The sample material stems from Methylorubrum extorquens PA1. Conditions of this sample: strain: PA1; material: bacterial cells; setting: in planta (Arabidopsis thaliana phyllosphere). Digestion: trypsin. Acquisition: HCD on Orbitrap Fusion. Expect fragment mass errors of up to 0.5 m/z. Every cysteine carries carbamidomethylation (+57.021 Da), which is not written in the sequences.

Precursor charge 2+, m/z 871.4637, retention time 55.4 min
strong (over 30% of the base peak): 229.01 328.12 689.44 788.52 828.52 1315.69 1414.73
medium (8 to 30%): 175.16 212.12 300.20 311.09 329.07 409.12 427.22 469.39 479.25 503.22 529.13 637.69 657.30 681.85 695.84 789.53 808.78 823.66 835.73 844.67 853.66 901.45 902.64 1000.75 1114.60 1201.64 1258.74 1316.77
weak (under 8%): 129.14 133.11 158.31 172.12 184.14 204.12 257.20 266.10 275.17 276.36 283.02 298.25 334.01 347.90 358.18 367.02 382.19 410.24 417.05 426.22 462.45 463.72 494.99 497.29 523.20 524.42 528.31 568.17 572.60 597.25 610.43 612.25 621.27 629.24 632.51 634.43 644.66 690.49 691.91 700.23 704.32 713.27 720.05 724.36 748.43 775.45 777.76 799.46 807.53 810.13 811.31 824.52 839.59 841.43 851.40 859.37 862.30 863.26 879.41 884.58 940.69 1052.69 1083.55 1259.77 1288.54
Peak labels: y1 175.16; b2-NH3 212.12; b2 229.01; a3 300.20; b3-NH3 311.09; b3 328.12; b4-H2O 409.12; b4 427.22; b6-H2O 523.20; b7-H2O 610.43; y5 632.51; y6 689.44; y6+i 690.49; b8-H2O 724.36; y7 788.52; y7+i 789.53; b9 841.43; y8 901.45; y8+i 902.64; y9 1000.75; y10 1114.60; y11 1201.64; y12 1258.74; y12+i 1259.77; y13 1315.69; y13+i 1316.77; y14 1414.73
Candidates:
1. NNVVGGSNVIVGNELTR (0.99)
PTMs: none; Formula: C72H124N24O26; Theoretical neutral mass: 1740.9119 Da; Mass error: +0.6 ppm; Matched intensity: 52%; Bond coverage: 12 of 16